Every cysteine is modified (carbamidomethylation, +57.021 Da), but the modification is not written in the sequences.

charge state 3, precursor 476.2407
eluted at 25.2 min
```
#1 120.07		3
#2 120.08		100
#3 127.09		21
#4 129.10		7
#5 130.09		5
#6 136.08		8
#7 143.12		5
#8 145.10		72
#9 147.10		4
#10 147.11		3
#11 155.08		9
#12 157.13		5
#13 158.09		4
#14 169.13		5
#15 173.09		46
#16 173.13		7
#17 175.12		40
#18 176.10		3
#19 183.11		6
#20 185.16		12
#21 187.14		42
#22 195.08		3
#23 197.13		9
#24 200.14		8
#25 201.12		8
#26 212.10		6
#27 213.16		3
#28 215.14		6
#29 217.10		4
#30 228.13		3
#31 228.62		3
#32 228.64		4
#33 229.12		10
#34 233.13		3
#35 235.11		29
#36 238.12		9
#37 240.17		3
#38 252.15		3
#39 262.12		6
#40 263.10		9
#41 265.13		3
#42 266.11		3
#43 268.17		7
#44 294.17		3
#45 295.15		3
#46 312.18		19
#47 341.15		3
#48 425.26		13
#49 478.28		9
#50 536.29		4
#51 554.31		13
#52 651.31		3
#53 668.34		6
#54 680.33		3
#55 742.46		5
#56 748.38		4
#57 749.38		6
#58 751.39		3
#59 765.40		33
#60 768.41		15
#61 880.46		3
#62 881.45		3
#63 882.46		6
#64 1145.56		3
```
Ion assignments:
y1 175.12
y2 312.18
y3 425.26
y4 554.31
y5 668.34
y6 765.40
b2 173.09
y1-NH3 158.09
y2-H2O 294.17
y2-NH3 295.15
y4-H2O 536.29
y5-NH3 651.31
y6-NH3 748.38
b2-H2O 155.08
b3-H2O 268.17
a2 145.10
TI-CO internal 187.14
TI-H2O internal 197.13
ID-CO internal 201.12
NP internal 212.10
TI internal 215.14
ID internal 229.12
DF-CO internal 235.11
FN internal 262.12
DF internal 263.10
PNE internal 341.15
Imm-F 120.08
Possible peptides:
1. ATIDFNPNEIHR (confidence 99%)
Formula: C62H95N19O20 | Calculated monoisotopic mass: 1425.7001 Da | Mass error: +0.1 ppm | Share of listed intensity explained: 72% | Cleavages seen: 7 of 11 | Residues the ladder does not order: A1-T2, I3-N6

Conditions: The peptides come from proteins digested with trypsin. Fragment spectra were generated by HCD and measured on Q Exactive HF.